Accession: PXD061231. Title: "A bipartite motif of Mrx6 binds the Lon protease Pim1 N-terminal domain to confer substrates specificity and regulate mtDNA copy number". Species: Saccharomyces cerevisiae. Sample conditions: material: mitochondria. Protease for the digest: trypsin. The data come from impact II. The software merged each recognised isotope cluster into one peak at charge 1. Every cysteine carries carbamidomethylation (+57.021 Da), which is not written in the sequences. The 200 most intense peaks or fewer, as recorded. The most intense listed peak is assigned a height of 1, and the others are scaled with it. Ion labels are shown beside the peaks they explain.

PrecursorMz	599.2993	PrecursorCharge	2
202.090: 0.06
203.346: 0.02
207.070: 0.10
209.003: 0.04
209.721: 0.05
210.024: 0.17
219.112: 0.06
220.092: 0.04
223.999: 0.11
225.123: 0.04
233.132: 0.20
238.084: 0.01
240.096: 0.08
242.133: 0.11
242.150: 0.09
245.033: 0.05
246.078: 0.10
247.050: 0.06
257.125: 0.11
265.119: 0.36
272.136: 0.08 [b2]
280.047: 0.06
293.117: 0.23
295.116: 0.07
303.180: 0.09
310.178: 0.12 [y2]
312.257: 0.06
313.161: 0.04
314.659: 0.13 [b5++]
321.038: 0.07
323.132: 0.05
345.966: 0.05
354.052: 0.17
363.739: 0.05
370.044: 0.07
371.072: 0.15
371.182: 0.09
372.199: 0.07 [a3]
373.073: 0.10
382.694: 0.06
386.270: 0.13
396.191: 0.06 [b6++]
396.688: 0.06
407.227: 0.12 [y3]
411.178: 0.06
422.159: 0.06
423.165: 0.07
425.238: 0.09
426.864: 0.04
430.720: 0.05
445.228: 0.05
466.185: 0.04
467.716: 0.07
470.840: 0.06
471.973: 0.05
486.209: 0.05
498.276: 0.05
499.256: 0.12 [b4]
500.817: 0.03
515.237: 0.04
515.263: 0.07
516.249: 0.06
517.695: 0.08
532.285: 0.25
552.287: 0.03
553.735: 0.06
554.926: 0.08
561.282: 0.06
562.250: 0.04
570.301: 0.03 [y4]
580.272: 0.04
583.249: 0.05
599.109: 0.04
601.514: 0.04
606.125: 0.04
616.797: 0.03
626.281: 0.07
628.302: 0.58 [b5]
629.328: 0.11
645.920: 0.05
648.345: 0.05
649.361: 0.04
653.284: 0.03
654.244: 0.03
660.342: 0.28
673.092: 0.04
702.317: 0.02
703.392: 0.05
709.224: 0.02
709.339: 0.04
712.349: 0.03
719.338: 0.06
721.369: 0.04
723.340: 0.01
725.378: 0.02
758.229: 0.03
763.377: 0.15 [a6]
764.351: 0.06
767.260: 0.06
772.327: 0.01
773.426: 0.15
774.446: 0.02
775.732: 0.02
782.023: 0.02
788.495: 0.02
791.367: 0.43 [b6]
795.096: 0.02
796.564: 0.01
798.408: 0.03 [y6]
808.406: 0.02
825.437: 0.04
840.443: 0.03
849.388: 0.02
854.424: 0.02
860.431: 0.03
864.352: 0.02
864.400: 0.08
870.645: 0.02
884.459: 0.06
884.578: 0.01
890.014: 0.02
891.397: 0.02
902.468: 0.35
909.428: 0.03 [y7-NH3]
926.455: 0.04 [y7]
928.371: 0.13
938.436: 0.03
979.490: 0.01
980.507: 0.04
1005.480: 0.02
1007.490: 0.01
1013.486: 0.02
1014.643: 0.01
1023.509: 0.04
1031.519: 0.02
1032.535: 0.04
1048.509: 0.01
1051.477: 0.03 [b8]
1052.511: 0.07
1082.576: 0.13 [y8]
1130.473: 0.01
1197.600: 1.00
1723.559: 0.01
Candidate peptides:
* DRQVEYPYK, 95%
Mods: none | Molecular formula: C54H80N14O17 | Calculated monoisotopic mass: 1196.5826 Da | Explained intensity: 20% | Cleavages seen: 8 of 8 | Protein: Mitochondrial genome maintenance protein MGM101 (MGM101, P32787) | Taxon: Saccharomyces cerevisiae | Residues whose order the peaks leave open: none